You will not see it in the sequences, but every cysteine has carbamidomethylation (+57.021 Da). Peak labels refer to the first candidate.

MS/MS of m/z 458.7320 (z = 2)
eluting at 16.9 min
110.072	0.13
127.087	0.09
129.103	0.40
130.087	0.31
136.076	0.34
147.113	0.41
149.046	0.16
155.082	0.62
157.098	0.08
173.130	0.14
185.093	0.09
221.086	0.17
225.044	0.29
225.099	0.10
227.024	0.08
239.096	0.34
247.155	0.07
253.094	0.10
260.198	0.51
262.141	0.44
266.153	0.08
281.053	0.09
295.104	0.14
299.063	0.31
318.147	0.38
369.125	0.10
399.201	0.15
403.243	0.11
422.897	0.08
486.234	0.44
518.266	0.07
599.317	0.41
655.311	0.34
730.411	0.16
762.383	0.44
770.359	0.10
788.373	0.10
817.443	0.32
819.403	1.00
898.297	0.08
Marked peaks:
y1+	147.113
y2+	262.141
y3+	399.201
y4+	486.234
y5+	599.317
y6+	762.383
y7+	819.403
b2+	155.082
b3+	318.147
b5+	518.266
b7+	770.359
y1-H2O+	129.103
y1-NH3+	130.087
a2+	127.087
internal SH	225.099
internal HD	253.094
immonium H	110.072
immonium Y	136.076
Candidate: PGYISHDK (confident)
Elemental formula: C41H61N11O13 | Precursor mass error: +4.8 ppm | Bond coverage: 7 of 7 | Protein match: Folliculin (FLCN, Q8NFG4) | Location: 93-100 | Protein's organism: Homo sapiens

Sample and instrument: Material from Homo sapiens was analysed. The fragmentation method was HCD.